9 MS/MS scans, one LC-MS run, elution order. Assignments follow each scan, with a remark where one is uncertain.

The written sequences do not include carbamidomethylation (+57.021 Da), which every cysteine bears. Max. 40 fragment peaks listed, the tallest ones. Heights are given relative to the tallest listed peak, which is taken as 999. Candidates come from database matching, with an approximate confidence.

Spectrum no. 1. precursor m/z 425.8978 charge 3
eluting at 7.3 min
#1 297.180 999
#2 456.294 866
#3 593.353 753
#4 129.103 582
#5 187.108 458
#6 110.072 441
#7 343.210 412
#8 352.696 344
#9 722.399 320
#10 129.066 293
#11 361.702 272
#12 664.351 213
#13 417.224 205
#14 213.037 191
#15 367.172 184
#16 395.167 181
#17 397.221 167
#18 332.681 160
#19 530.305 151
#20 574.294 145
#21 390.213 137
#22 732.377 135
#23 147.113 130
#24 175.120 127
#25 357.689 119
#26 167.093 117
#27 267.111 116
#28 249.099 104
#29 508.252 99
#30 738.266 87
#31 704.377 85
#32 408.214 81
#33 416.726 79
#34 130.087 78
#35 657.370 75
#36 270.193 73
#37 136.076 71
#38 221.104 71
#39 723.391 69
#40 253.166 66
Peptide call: KTGEKW[Oxidation]IQNR
How sure: 40%
Precursor neutral mass: 1274.672 Da
Fragment annotation:
m/z 417.224: y3
m/z 530.305: y4
m/z 574.294: y9^2
m/z 732.377: y5
m/z 175.120: y1

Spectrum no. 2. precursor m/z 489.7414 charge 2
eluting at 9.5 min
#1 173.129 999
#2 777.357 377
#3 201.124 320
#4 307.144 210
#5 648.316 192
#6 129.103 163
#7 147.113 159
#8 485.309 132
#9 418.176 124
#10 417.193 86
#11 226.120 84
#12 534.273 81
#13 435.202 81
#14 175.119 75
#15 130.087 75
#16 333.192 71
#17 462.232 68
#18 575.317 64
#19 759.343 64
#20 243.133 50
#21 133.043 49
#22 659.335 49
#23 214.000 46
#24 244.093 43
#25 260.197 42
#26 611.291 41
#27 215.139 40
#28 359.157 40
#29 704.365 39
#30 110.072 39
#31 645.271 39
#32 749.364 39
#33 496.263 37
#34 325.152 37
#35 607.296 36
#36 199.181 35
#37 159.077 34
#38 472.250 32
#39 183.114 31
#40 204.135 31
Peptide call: SLENVQCK as its M+1 isotope
How sure: 99%
Bonds covered: 6 of 7; Precursor neutral mass: 977.468 Da (M+1 peak)
Fragment annotation:
m/z 173.129: a2
m/z 777.357: y6
m/z 201.124: b2
m/z 307.144: y2
m/z 648.316: y5
m/z 129.103: y1-H2O
m/z 147.113: y1
m/z 418.176: y3-NH3
m/z 417.193: y3-H2O
m/z 534.273: y4
m/z 435.202: y3
m/z 130.087: y1-NH3
m/z 759.343: y6-H2O
m/z 243.133: internal LE
m/z 133.043: imm C(cam)
m/z 244.093: internal EN
m/z 215.139: internal LE-CO
m/z 183.114: b2-H2O

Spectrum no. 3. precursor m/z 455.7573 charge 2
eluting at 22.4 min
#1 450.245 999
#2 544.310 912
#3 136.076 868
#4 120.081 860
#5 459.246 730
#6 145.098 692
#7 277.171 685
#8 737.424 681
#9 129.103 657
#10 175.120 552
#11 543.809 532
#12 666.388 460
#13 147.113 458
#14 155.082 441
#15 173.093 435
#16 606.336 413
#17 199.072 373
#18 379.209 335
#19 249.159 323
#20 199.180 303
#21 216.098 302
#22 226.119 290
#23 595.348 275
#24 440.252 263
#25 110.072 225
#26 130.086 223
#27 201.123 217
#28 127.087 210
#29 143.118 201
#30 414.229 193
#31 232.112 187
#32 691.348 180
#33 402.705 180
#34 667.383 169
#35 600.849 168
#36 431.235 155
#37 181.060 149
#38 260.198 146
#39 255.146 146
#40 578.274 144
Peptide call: ATAASTFLK as its M+1 isotope
How sure: 99%
Bonds covered: 5 of 8; Precursor neutral mass: 909.500 Da (M+1 peak)
Fragment annotation:
m/z 120.081: imm F
m/z 145.098: a2
m/z 737.424: y7
m/z 129.103: y1-H2O
m/z 666.388: y6
m/z 147.113: y1
m/z 155.082: b2-H2O
m/z 173.093: b2
m/z 226.119: b3-H2O
m/z 595.348: y5
m/z 130.086: y1-NH3
m/z 260.198: y2

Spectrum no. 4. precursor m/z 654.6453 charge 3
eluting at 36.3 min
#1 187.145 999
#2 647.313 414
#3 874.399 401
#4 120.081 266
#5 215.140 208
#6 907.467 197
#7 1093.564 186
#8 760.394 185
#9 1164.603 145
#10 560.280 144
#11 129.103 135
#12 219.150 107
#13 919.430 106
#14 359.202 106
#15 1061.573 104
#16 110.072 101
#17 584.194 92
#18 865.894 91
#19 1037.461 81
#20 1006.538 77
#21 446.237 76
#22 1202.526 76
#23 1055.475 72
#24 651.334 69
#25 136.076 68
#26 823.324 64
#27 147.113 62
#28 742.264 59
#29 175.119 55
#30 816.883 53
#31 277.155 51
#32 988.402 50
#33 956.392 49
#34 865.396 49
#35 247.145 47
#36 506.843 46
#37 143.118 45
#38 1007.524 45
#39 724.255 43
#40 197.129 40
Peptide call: TIDSDEHASVFLSNGP[Oxidation]TR
How sure: 70%
Precursor neutral mass: 1960.914 Da
Fragment annotation:
m/z 187.145: a2
m/z 647.313: y6
m/z 874.399: y16^2
m/z 120.081: imm F
m/z 215.140: b2
m/z 907.467: y8
m/z 1093.564: y10
m/z 760.394: y7
m/z 1164.603: y11
m/z 560.280: y5
m/z 219.150: internal VF-CO
m/z 110.072: imm H
m/z 865.894: y16-NH3^2
m/z 1037.461: b10-H2O
m/z 1006.538: y9
m/z 446.237: y4
m/z 1202.526: b11
m/z 1055.475: b10
m/z 651.334: y12^2
m/z 175.119: y1
m/z 816.883: y15^2
m/z 956.392: b9
m/z 865.396: y16-H2O^2
m/z 247.145: internal VF
m/z 197.129: b2-H2O

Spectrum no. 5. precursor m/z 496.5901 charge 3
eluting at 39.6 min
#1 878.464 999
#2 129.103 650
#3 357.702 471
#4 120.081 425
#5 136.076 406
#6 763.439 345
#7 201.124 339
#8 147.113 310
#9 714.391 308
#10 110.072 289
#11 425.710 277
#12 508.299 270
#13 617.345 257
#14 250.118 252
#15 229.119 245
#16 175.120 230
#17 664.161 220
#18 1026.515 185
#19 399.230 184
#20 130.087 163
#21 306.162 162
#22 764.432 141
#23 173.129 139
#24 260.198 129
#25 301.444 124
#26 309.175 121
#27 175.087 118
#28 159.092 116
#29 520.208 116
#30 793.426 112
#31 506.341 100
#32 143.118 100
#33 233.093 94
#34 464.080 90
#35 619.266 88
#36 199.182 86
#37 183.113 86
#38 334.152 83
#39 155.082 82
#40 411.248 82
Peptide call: KFWFENQPHVR
How sure: 75%
Precursor neutral mass: 1486.748 Da
Fragment annotation:
m/z 120.081: imm F
m/z 110.072: imm H
m/z 508.299: y4
m/z 175.120: y1
m/z 1026.515: y8
m/z 159.092: imm W
m/z 411.248: y3

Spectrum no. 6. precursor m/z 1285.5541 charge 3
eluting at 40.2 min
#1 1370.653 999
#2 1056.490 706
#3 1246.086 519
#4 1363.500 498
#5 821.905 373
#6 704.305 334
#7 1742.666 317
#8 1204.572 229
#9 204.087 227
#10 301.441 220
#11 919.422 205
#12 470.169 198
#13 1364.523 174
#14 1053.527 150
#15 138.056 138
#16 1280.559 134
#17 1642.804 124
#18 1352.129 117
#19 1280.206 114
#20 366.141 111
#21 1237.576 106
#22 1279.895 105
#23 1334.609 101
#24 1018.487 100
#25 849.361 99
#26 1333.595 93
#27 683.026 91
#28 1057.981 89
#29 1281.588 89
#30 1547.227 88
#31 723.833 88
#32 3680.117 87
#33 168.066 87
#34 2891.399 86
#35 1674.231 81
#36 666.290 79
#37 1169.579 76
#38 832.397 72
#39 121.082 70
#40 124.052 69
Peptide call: TDDDEDATCKPDPGPQPPCDPVLEGEVSKPENCGK as its M+1 isotope
How sure: 90%
Bonds covered: 10 of 34; Precursor neutral mass: 3853.640 Da (M+1 peak)
Fragment annotation:
m/z 1056.490: y19^2
m/z 1246.086: y23^2
m/z 1363.500: b12
m/z 821.905: y15^2
m/z 704.305: y6
m/z 1742.666: b16
m/z 1204.572: y11
m/z 919.422: y8
m/z 470.169: internal PPCD
m/z 1642.804: y15
m/z 1352.129: y25^2
m/z 1237.576: y23-NH3^2
m/z 1334.609: y12 isotope
m/z 1018.487: y9
m/z 1333.595: y12
m/z 666.290: internal PPCDPV
m/z 832.397: y7

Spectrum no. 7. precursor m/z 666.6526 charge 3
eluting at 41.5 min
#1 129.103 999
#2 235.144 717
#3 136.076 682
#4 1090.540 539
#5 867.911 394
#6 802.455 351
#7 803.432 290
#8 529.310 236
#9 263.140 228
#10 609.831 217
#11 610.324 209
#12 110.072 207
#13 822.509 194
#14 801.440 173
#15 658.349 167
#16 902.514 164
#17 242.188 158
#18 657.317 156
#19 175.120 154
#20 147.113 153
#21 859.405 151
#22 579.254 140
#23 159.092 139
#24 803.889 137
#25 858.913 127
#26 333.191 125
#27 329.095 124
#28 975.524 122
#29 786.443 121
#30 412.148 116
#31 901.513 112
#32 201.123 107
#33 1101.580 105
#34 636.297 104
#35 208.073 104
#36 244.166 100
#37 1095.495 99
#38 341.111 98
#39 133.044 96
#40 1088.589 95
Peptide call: YVEGCSSLWEKEPVTGR as its M+1 isotope
How sure: 90%
Bonds covered: 7 of 16; Precursor neutral mass: 1996.936 Da (M+1 peak)
Fragment annotation:
m/z 235.144: a2
m/z 136.076: imm Y
m/z 867.911: y15^2
m/z 529.310: y5
m/z 263.140: b2
m/z 658.349: y6
m/z 175.120: y1
m/z 859.405: y15-NH3^2
m/z 159.092: imm W
m/z 858.913: y15-H2O^2
m/z 333.191: y3
m/z 786.443: y7
m/z 1101.580: y9
m/z 133.044: imm C(cam)

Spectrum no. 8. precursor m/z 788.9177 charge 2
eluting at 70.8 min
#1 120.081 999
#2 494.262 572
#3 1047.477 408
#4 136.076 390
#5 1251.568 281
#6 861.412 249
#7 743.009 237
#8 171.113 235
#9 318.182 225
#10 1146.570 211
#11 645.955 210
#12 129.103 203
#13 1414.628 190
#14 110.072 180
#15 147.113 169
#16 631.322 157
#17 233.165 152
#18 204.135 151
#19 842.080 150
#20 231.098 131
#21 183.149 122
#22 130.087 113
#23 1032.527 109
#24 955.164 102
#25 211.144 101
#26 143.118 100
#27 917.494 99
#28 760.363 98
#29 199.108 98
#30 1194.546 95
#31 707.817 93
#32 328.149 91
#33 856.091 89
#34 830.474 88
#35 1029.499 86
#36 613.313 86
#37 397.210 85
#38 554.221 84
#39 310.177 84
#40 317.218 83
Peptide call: GIFINDSN[Deamidated]GDILIGK
How sure: 85%
Precursor error: +4.1 ppm; Bonds covered: 8 of 14; Precursor neutral mass: 1575.821 Da
Fragment annotation:
m/z 120.081: imm F
m/z 171.113: b2
m/z 318.182: b3
m/z 1146.570: y11
m/z 129.103: y1-H2O
m/z 147.113: y1
m/z 204.135: y2
m/z 130.087: y1-NH3
m/z 1032.527: y10
m/z 143.118: a2
m/z 917.494: y9
m/z 317.218: y3

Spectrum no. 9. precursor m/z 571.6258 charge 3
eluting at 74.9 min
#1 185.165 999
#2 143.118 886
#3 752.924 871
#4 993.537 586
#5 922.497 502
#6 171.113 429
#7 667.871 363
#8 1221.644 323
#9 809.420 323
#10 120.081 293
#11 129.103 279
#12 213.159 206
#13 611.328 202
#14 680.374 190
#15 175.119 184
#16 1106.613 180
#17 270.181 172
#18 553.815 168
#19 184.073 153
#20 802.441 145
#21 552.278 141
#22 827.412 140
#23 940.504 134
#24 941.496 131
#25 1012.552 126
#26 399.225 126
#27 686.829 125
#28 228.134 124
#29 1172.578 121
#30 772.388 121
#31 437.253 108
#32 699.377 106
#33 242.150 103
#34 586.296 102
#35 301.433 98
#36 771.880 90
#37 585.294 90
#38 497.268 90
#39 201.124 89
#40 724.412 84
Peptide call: AVGLAECALELLCHR as its M+1 isotope
How sure: 99%
Bonds covered: 6 of 14; Precursor neutral mass: 1711.856 Da (M+1 peak)
Fragment annotation:
m/z 143.118: a2
m/z 993.537: y8-H2O
m/z 922.497: y7-H2O
m/z 171.113: b2
m/z 175.119: y1
m/z 270.181: internal VGL
m/z 827.412: y6
m/z 940.504: y7
m/z 228.134: b3
m/z 242.150: internal GLA
m/z 586.296: y4 isotope
m/z 585.294: y4
m/z 497.268: y8-H2O^2

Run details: Species sampled: Danio rerio. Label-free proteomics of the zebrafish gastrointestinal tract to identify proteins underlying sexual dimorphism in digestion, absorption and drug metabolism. Conditions of this sample: material: gastrointestinal tract. Enzyme used for proteolysis: trypsin. For these measurements the instrument was Q Exactive HF and fragmentation was done by HCD.